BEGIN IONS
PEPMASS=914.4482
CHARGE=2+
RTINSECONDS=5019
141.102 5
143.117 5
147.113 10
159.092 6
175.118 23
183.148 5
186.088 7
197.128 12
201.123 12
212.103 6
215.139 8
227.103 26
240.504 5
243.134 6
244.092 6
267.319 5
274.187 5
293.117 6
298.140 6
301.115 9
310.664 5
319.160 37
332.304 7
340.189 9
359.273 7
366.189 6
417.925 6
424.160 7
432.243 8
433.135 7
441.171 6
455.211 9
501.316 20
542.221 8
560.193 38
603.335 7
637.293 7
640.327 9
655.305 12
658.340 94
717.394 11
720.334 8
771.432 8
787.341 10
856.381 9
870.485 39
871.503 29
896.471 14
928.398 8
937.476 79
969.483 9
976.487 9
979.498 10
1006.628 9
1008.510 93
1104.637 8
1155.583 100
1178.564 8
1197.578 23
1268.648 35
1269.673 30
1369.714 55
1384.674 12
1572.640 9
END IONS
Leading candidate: SADGQTLFAGYTDNLVR
Certainty: firm
PTMs: none
Elemental formula: C79H122N22O28
Precursor error: +1.1 ppm
Matched intensity: 44%
Protein: Small ribosomal subunit protein RACK1 (RACK1, P63244)
Protein positions: 292-308
Annotation: y1 = 175.118, GQ internal = 186.088, TL-18 internal = 197.128, TL internal = 215.139, ADG internal = 244.092, y2 = 274.187, DGQ internal = 301.115, b5-18 = 441.171, y4 = 501.316, b6-18 = 542.221, b7-18 = 655.305, y6 = 717.394, y8 = 937.476, y9 = 1008.510, y10 = 1155.583, y11 = 1268.648, y12 = 1369.714

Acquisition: Sample source (organism): Homo sapiens. Fragmentation: HCD.